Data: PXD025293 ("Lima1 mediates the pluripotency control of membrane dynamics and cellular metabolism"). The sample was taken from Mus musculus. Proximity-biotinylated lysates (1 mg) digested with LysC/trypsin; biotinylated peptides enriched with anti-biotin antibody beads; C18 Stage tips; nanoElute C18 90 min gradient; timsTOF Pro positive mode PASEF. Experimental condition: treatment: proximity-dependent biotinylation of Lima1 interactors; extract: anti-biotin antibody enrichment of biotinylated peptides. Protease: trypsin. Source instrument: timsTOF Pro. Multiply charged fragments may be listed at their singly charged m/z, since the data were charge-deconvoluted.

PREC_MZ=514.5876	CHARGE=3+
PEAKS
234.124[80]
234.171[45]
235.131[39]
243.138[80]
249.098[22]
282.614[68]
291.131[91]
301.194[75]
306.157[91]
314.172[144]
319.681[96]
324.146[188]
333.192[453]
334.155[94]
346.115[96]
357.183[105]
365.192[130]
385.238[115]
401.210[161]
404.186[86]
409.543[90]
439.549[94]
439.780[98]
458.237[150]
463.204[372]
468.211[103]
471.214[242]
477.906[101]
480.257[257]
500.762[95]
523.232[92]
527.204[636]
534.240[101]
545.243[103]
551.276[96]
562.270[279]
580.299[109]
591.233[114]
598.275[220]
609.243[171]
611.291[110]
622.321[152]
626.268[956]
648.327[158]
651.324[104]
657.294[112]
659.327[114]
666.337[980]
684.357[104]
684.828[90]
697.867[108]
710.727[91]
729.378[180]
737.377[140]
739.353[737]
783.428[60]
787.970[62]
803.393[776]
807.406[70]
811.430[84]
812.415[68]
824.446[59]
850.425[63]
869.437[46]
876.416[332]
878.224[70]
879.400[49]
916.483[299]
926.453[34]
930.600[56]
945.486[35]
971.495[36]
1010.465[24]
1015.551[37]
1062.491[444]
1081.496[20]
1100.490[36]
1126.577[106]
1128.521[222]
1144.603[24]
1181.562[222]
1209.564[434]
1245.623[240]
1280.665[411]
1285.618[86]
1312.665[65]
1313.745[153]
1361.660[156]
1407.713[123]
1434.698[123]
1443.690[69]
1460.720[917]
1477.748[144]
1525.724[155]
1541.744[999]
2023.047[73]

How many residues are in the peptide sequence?
Residue count: 11.

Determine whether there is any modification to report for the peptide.
Yes, list oxidation on M1.

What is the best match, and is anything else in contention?
  M[Oxidation]NHQVIHWFWK (high)

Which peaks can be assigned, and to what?
mz,ion
333.192,y2
480.257,y3
666.337,y4
803.393,y5
916.483,y6
1015.551,y7
1280.665,y9
697.867,y10++
527.204,b4
626.268,b5
739.353,b6
876.416,b7
1062.491,b8
1209.564,b9
648.327,y4-H2O
1126.577,y8-NH3
463.204,b4-CH4SO
562.270,b5-CH4SO
609.243,b5-NH3
812.415,b7-CH4SO
523.232,b8-NH3++
598.275,a5
1181.562,a9
1541.744,precursor
306.157,internal WF-CO
324.146,internal HW
334.155,internal WF
365.192,internal HQV
471.214,internal HWF
657.294,internal HWFW